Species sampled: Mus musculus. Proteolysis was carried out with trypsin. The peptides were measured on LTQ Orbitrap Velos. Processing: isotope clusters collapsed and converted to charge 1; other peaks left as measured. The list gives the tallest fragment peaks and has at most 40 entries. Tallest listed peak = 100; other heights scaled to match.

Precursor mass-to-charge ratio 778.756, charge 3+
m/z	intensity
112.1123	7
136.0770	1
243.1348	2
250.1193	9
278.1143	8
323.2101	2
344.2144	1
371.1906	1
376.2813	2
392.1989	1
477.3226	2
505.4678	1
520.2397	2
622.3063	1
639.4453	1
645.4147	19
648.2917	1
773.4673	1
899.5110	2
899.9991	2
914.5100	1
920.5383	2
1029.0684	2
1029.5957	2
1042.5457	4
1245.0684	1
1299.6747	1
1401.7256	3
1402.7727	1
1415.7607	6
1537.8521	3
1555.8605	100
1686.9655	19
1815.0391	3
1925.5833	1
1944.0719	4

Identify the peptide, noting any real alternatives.
NYLEQPGK(+229.16)EC(+71.04)VQPATK(+229.16), probability 0.99

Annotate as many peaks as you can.
136.0770  imm(Y)
250.1193  a2
278.1143  b2
323.2101  y4++
371.1906  internal-LEQ
376.2813  y1
477.3226  y2
520.2397  b4
645.4147  y4
648.2917  b5
773.4673  y5
899.5110  y12-NH3++
1029.0684  y14++
1686.9655  y11
1815.0391  y12
1944.0719  y13

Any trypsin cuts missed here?
n = 1; after K8.